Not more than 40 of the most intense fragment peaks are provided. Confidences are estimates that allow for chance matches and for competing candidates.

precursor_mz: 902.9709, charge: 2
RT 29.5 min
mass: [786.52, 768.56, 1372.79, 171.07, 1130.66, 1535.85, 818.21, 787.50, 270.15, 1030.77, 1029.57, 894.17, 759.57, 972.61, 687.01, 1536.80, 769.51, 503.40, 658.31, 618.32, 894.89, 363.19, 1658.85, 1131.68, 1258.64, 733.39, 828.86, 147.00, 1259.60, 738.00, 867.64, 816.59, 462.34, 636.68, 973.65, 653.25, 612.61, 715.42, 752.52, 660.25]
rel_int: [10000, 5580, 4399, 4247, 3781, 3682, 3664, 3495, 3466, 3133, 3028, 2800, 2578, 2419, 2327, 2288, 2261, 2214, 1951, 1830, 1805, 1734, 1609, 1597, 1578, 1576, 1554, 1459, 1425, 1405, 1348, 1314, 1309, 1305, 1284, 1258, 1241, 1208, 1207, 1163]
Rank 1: AVVYNQTGWPARVTDK
Estimated probability: 0.99
Alternative assignments: n/a
Modified residues: none
Elemental formula: C81H125N23O24
Monoisotopic mass: 1803.9268 Da
Precursor mass error: +0.3 ppm
Bonds covered: 13 of 15
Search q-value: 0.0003
Protein match: Endoglucanase G (celCCG, P37700)
Precursor neutral mass: 1803.927 Da
Stretches of unproven order: P10-A11, T14-D15
Annotated peaks:
y1 +K: 147.00
y3 +TD: 363.19
y4 +V: 462.34
y5 +R: 618.32
y7 +PA: 786.52
y8 +W: 972.61
y9 +G: 1029.57
y10 +T: 1130.66
y11 +Q: 1258.64
y12 +N: 1372.79
y12(2+): 687.01
y13 +Y: 1535.85
y13(2+): 768.56
y14(2+) +V: 818.21
y15(2+) +V: 867.64
b2 +AV: 171.07
b3 +V: 270.15
b15: 1658.85
b6-17: 658.31
b8-17: 816.59
b7-17 or y13-18(2+): 759.57
prec-18(2+): 894.17
prec-17(2+): 894.89
y7+i: 787.50
y8+i: 973.65
y10+i: 1131.68
y11+i: 1259.60
y13+i: 1536.80

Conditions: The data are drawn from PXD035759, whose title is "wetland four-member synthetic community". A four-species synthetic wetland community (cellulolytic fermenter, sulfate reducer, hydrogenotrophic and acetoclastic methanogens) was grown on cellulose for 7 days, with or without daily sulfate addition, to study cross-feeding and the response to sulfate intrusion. Conditions of this sample: organism: Ruminiclostridium cellulolyticum + Desulfovibrio vulgaris + Methanospirillum hungatei + Methanosaeta concilii; strain: H10 + Hildenborough + JF-1 + GP6; material: cells (quad-culture cell pellet); medium: modified VM medium with 10 g/L cellulose. Proteins were digested with trypsin. How were the spectra acquired? On LTQ Orbitrap Elite, using HCD. Fragment tolerance: 0.5 m/z.